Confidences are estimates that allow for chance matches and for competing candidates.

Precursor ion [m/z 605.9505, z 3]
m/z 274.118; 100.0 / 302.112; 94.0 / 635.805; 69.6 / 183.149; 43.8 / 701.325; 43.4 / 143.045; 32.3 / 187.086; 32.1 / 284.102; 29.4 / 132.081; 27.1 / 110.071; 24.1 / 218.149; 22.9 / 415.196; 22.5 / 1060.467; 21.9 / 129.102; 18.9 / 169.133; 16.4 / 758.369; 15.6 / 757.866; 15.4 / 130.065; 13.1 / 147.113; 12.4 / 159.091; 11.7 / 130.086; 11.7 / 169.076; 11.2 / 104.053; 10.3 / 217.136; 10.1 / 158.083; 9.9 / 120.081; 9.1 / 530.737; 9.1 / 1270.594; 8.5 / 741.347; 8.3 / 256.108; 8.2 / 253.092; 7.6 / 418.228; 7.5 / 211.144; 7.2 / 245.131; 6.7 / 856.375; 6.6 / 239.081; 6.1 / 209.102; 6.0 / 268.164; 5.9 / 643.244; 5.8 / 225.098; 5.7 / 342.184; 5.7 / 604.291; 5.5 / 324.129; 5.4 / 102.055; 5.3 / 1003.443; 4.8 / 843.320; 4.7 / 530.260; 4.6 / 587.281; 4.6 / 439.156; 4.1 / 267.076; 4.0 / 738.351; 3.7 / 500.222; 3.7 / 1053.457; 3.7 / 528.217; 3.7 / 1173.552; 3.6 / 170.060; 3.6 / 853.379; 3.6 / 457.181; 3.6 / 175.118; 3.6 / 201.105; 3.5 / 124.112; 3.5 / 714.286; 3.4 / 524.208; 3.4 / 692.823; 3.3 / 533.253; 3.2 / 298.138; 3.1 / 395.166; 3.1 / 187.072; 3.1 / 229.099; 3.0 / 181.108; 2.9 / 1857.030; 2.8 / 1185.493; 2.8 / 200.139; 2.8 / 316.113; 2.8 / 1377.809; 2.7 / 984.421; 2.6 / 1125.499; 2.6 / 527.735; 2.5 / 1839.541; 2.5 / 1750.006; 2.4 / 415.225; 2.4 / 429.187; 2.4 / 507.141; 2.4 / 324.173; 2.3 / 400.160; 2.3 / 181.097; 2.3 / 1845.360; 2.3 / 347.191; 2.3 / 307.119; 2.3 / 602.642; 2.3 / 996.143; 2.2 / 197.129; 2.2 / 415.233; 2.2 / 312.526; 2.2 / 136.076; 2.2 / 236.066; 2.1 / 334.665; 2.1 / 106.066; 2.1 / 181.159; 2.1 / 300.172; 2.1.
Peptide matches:
1. DWIMPIGFDHADAEAK, probability 99%
Modifications: none
Elemental formula: C82H118N20O25S
Calculated mass: 1814.8298 Da
Precursor mass error: -0.1 ppm
Share of listed intensity explained: 73%
Cleavages seen: 14 of 15
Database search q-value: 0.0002
Source protein: Reticulocalbin-3 (Bma-calu-1, A0A4E9ETW3)
Protein positions: 246-261
Observed mass: 1814.830 Da
Order not shown by the fragments: D1-W2
Peak annotations: imm. E (102.06), imm. M (104.05), imm. H (110.07), imm. F (120.08), y1-H2O (129.10), y1-NH3 (130.09), y1 (147.11), imm. W (159.09), int(HA-CO) (181.11), int(PI-CO) (183.15), int(AD) (187.07), y2-H2O (200.14), y4-NH3++ (201.11), int(HA) (209.10), int(PI) (211.14), int(IM-CO) (217.14), y2 (218.15), int(DH-CO) (225.10), int(MP) (229.10), int(IM) (245.13), int(DH) (253.09), int(PIG) (268.16), a2 (274.12), b2-H2O (284.10), int(WI) (300.17), b2 (302.11), int(DAE) (316.11), int(DHA) (324.13), int(IMP) (342.18), y3 (347.19), int(HADA) (395.17), int(FDH) (400.16), b3 (415.20), int(PIGF) (415.23), y4 (418.23), int(DHAD) (439.16), int(GFDH) (457.18), int(PIGFD) (530.26), y10++ (530.74), y5 (533.25), y11++ (587.28), y6 (604.29), y12++ (635.81), y13++ (701.33), y7 (741.35), y14++ (757.87), y14++ M+1 (758.37), y8 (856.38), y9 (1003.44), y10 (1060.47), y11 (1173.55), y12 (1270.59)

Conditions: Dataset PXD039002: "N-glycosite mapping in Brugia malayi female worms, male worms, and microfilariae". Sample source (organism): Brugia malayi. Sample details: material: whole worms; time: adult male; treatment: PNGase F deglycosylation in 18O water; extract: total tryptic peptides (no enrichment). Cleavage enzyme: trypsin. Spectra were acquired on Q Exactive.